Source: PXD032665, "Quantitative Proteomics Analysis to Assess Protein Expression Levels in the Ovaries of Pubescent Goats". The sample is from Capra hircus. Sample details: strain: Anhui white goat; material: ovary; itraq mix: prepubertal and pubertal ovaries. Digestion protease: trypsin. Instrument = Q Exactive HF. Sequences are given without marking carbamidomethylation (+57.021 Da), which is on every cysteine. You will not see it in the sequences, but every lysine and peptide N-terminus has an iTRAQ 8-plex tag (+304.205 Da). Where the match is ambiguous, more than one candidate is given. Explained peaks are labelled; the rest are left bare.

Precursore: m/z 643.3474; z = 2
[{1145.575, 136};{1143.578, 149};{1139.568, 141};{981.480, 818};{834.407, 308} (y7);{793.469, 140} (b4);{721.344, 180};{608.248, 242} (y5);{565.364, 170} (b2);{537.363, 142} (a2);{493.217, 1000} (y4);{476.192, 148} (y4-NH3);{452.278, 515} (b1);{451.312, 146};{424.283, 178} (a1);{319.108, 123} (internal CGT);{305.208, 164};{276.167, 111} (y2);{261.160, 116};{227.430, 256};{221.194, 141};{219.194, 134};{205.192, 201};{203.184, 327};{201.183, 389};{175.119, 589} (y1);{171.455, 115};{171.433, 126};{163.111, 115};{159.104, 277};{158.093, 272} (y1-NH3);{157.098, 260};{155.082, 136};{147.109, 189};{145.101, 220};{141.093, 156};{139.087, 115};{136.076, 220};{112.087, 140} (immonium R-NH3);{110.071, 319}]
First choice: FLLDCGTR (high)
Modified residues: only the fixed ones
Theoretical neutral mass: 1284.6803 Da
Precursor mass error: -0.1 ppm
Explained intensity: 42%
Backbone bonds with an ion: 6 of 7
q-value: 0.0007
From protein: Myosin light chain kinase, smooth muscle (MYLK, A0A452ET89)
Order not fixed by the main ion series: C5-G6